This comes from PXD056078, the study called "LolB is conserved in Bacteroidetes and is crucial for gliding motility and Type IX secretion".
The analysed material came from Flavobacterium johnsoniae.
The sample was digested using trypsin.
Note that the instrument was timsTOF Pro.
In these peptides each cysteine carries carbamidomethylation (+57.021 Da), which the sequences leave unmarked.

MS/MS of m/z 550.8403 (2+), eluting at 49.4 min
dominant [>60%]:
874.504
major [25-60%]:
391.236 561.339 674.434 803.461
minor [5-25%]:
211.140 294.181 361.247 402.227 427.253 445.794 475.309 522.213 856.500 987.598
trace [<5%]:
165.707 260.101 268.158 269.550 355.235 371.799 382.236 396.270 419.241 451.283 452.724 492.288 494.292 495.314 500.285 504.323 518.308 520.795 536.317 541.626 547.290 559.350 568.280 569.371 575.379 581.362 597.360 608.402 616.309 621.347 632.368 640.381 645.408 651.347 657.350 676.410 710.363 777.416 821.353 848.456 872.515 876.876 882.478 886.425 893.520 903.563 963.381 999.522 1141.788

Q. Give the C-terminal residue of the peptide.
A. K, that is, lysine.

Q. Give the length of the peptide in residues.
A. Length: 10 residues.

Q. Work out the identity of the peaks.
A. 294.181 (y2), 391.236 (y3), 504.323 (y4), 561.339 (y5), 674.434 (y6), 803.461 (y7), 874.504 (y8), 987.598 (y9), 494.292 (y9(2+)), 427.253 (b4), 597.360 (b6), 856.500 (y8-H2O)

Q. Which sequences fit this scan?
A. LLAELGLPFK
Conf.: 99%